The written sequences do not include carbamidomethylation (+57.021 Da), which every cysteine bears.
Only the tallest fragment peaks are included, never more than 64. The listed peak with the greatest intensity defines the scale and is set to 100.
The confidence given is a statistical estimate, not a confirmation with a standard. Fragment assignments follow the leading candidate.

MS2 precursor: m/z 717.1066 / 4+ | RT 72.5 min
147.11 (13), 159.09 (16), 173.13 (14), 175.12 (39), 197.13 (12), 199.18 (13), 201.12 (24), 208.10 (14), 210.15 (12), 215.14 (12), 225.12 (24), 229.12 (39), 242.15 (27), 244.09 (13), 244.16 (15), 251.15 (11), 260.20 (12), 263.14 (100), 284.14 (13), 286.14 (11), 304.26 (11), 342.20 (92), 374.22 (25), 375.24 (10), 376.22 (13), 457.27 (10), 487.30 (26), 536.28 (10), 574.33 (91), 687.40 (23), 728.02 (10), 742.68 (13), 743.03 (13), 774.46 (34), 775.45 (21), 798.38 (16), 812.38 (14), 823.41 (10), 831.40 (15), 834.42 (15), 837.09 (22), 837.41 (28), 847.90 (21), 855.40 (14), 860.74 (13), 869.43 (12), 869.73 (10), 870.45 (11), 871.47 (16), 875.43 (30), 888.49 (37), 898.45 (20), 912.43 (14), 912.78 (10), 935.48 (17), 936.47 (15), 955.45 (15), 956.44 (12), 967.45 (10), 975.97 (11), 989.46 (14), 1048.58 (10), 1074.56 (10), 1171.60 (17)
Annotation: none made
Proposed peptide: no peptide assigned
Neutral mass: 2864.397 Da

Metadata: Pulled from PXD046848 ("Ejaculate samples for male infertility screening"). Sample source (organism): Homo sapiens. Sample details: material: seminal plasma; clinical group: healthy normozoospermic fertile. Protease used: trypsin. Instrument of acquisition: Q Exactive HF.